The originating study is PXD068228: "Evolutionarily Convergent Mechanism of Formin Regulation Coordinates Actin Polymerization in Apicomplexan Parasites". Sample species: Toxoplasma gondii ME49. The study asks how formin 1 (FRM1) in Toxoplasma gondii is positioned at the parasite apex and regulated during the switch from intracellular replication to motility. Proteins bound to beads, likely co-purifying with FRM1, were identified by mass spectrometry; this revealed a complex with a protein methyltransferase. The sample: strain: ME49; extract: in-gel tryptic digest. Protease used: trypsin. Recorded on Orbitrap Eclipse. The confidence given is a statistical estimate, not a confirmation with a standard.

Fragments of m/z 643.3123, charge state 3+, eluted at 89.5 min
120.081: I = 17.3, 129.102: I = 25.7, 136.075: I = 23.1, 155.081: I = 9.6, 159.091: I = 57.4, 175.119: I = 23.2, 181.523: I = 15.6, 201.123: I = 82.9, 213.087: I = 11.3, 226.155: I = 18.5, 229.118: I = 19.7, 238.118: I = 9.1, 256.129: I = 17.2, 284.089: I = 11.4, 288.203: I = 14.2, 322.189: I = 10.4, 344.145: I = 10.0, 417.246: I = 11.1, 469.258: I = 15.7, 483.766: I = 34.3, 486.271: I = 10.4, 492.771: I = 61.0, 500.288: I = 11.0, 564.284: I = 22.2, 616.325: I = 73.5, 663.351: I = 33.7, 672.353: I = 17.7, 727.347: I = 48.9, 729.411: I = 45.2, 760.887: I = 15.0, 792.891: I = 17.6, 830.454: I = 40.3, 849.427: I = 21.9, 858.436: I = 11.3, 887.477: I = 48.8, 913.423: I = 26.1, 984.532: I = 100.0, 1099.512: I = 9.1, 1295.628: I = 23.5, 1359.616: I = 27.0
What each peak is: {"immonium Y": 136.08, "immonium W": 159.09, "y1": 175.12, "a2": 201.12, "b2": 229.12, "y2": 288.20, "b3": 344.15, "y3": 417.25, "int PKPY": 486.27, "y4": 564.28, "y5-CH4SO": 663.35, "int PKPYW": 672.35, "y5": 727.35, "y11-CH4SO^2+": 760.89, "y11^2+": 792.89, "y6-CH4SO": 849.43, "int PKPYWW": 858.44, "y6": 913.42, "y7": 1099.51, "y9-CH4SO": 1295.63, "y9": 1359.62}
Candidate: DLDPKPYWWYM[Oxidation]ELR
Posterior probability: 0.99
Modified residues: oxidation on M11 | Calculated monoisotopic mass: 1926.8975 Da | Intensity explained: 48% | Cleavages seen: 10 of 13 | Protein: asparagine--tRNA ligase (TGME49_270510, S8EYC0) | Protein positions: 621-634 | Measured neutral mass: 1926.915 Da | Order not fixed by the main ion series: D1-L2, P4-K5, P6-Y7